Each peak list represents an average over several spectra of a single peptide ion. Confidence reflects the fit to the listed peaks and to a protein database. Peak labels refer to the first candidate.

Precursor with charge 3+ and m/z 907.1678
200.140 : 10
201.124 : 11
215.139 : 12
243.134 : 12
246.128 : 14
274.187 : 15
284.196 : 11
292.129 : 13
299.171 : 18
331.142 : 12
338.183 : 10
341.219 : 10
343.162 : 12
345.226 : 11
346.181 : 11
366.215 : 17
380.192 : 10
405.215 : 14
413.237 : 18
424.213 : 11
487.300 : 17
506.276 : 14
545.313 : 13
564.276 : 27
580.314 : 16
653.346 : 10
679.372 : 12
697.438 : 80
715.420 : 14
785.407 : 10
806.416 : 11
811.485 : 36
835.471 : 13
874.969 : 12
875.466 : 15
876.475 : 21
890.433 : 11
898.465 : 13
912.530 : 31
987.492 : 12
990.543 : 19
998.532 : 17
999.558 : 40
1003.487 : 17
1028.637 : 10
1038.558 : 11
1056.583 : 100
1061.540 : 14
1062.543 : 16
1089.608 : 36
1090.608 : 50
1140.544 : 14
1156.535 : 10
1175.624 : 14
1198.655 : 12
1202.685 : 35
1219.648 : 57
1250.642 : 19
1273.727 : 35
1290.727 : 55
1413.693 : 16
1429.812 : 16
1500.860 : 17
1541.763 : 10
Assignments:
y2 +VR	274.187
y4 +NV	487.300
y6 +PI	697.438
y7 +N	811.485
y8 +T	912.530
y9 +S	999.558
y10 +G	1056.583
y11 +Y	1219.648
b3 +AVL	284.196
b4 +E	413.237
b9	876.475
b10 +N	990.543
b11 +V	1089.608
b11^2+	545.313
b12 +L	1202.685
b13 +A	1273.727
b14 +K[Formyl]	1429.812
b14^2+	715.420
b15 +A	1500.860
y10-H2O	1038.558
int. LE-CO	215.139
int. LE	243.134
int. AYG	292.129
int. AK[Formyl]A	299.171
int. LAK[Formyl]	341.219
Candidates:
1. AVLEVAGVHNVLAK[Formyl]AYGSTNPINVVR, probability 0.99
Modified residues: formylation on K14
Elemental formula: C121H199N35O36
Theoretical neutral mass: 2718.4817 Da
Matched intensity: 54%
Protein: Small ribosomal subunit protein uS5 (rpsE, P0A7W1)
Organism: Escherichia coli

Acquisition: Sample origin: Escherichia coli. Fragmentation was carried out by HCD.